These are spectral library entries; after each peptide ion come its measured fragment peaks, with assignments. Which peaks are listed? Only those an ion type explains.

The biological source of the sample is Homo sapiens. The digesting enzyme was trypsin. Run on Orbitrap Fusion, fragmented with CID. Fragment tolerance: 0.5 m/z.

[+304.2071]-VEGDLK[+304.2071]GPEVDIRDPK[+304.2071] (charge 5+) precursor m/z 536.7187
404.27(3) <b1>
458.50(100) <y9³⁺>
466.68(26) <y5²⁺>
477.53(85) <y10³⁺>
524.34(14) <y6²⁺>
573.92(15) <y7²⁺>
621.62(21) <y11³⁺>
625.91(41) <b6²⁺>
638.59(7) <y8²⁺>
654.44(40) <b7²⁺>
686.92(29) <y9²⁺>
705.45(14) <b4>
706.41(5) <b4 iso1>
715.41(26) <y10²⁺>
767.61(4) <b9²⁺>
818.54(5) <b5>
Estimated probability: 99%

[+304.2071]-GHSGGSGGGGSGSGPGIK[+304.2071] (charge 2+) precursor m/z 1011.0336
451.51(49) <y1>
499.21(16) <b2>
643.22(25) <b4>
718.43(24) <y4>
719.55(9) <y4 iso1>
775.44(46) <y5>
844.59(21) <b7 or y6-H2O>
902.55(12) <y7-NH3>
919.58(20) <y7>
958.51(24) <b9>
1002.15(100) <p-H2O²⁺>
1063.77(13) <y9>
1084.48(10) <b11-H2O>
1120.66(10) <y10>
1177.67(9) <y11>
1228.59(12) <b13-H2O>
1234.51(11) <y12>
1246.70(19) <b13>
1303.66(32) <b14>
1435.80(10) <y15>
1522.76(23) <y16>
1570.77(61) <b17>
1571.77(14) <b17 iso1>
Estimated probability: 99%

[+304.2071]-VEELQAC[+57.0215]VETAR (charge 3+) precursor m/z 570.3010
175.08(4) <y1>
246.17(8) <y2>
347.24(23) <y3>
368.35(13) <y6²⁺>
403.88(28) <y7²⁺>
452.43(51) <b5²⁺>
467.88(29) <y8²⁺>
476.26(43) <y4>
477.20(11) <y4 iso1>
487.97(100) <b6²⁺>
524.37(10) <y9²⁺>
533.31(6) <b2>
575.29(6) <y5>
617.57(25) <b8²⁺>
662.36(49) <b3>
663.38(14) <b3 iso1>
681.76(13) <b9²⁺>
732.26(9) <b10²⁺>
735.41(46) <y6>
736.42(17) <y6 iso1>
759.10(20) <b11-H2O²⁺>
775.44(21) <b4>
776.53(8) <b4 iso1>
806.46(46) <y7>
807.44(19) <y7 iso1>
903.54(17) <b5>
904.56(7) <b5 iso1>
934.43(11) <y8>
935.42(4) <y8 iso1>
974.57(10) <b6>
975.52(3) <b6 iso1>
Estimated probability: 99%

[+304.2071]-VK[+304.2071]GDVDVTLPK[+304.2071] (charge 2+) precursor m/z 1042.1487
404.32(2) <b1>
451.26(7) <y1>
548.42(100) <y2>
549.32(14) <y2 iso1>
661.53(12) <y3>
762.56(11) <y4>
836.64(9) <b2>
837.60(1) <b2 iso1>
840.63(8) <y10²⁺>
861.59(23) <y5>
862.70(4) <y5 iso1>
976.58(6) <y6>
1008.69(23) <b4>
1009.62(4) <b4 iso1>
1033.20(11) <p-H2O²⁺>
1075.72(14) <y7>
1076.58(3) <y7 iso1>
1107.68(8) <b5>
1108.66(2) <b5 iso1>
1222.78(41) <b6>
1223.79(8) <b6 iso1>
1247.70(6) <y9>
1321.86(21) <b7>
1322.92(6) <b7 iso1>
1404.94(8) <b8-H2O>
1422.91(22) <b8>
1423.72(5) <b8 iso1>
1508.00(7) <a9>
1517.94(32) <b9-H2O>
1535.99(77) <b9>
1536.94(27) <b9 iso1>
1679.92(5) <y10>
1680.99(3) <y10 iso1>
Estimated probability: 99%

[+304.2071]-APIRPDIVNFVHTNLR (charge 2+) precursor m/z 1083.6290
376.33(6) <b1>
640.55(6) <y5>
714.48(8) <a4 or b10²⁺>
742.57(10) <b4>
886.56(9) <y7>
896.11(10) <y15²⁺>
940.36(19) <b14²⁺>
954.66(100) <b6>
955.76(10) <b6 iso1>
982.55(8) <y8-H2O>
996.77(15) <b15²⁺>
1074.94(52) <p-H2O²⁺>
1099.73(6) <y9>
1212.75(84) <y10>
1213.69(26) <y10 iso1>
1310.70(10) <y11-NH3>
1424.84(26) <y12>
1427.89(8) <b10>
1498.96(7) <a11>
1526.95(21) <b11>
1527.96(7) <b11 iso1>
1774.11(6) <y15-NH3>
1992.27(12) <b15>
1993.36(5) <b15 iso1>
Estimated probability: 99%